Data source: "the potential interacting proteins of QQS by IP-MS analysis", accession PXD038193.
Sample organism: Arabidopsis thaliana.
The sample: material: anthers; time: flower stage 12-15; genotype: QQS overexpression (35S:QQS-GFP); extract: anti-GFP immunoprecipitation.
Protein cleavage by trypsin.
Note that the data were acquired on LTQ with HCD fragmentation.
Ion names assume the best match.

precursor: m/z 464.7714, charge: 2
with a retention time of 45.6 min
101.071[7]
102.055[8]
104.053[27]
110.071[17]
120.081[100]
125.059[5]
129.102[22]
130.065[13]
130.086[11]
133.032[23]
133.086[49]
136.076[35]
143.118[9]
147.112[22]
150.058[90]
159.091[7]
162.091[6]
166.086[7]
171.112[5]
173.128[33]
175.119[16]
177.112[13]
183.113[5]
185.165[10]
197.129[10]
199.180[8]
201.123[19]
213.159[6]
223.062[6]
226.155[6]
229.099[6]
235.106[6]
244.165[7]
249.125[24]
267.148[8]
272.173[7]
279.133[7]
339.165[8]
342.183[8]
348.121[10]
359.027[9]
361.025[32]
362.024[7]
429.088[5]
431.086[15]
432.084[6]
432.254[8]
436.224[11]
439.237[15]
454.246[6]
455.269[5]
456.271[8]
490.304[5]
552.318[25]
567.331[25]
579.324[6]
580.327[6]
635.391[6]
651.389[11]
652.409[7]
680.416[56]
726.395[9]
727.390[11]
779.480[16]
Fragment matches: y(1) 150.058; y(2) 249.125; b(2) 226.155; b(4) 454.246; b(5) 567.331; b(6) 680.416; b(7) 779.480; int PML 342.183; int PPML 439.237; int PMLL 455.269; int PPMLL 552.318; int PPMLLV 651.389; immonium M 104.053
Top hit: KPPMLLVM (0.98)
Modified residues: none; Formula: C43H77N9O9S2; Monoisotopic mass: 927.5286 Da; Bonds covered: 5 of 7; Measured neutral mass: 927.528 Da; Termini: one end was not made by the enzyme